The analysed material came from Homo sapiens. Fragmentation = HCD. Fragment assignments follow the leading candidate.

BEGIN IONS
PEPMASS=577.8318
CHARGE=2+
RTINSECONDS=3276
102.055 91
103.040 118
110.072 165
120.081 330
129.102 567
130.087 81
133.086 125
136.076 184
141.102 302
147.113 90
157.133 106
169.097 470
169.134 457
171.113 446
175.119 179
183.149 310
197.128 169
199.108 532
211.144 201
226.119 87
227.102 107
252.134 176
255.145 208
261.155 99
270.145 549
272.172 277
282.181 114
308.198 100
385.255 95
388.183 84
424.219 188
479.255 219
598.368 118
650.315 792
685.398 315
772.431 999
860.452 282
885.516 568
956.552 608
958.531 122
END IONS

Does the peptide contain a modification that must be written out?
Modifications to report: none.

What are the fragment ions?
y1 = 175.119 | y2 = 272.172 | y3 = 385.255 | y5 = 598.368 | y6 = 685.398 | y7 = 772.431 | y8 = 885.516 | y9 = 956.552 | b2 = 199.108 | b3 = 270.145 | y2-NH3 = 255.145 | b3-H2O = 252.134 | a2 = 171.113 | internal-PA-CO = 141.102 | internal-PA = 169.097 | internal-LP-CO = 183.149 | internal-LP = 211.144 | internal-PAL = 282.181 | internal-SSNV = 388.183

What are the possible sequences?
- TPALSSNVLPR [99%]

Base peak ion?
m/z 772.431 is assigned as y7, that is, the last 7 residues (SSNVLPR), charge 1+.

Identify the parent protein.
Endoplasmic reticulum junction formation protein lunapark (LNPK, Q9C0E8), residues 213 to 223.

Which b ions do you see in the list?
b2 and b3.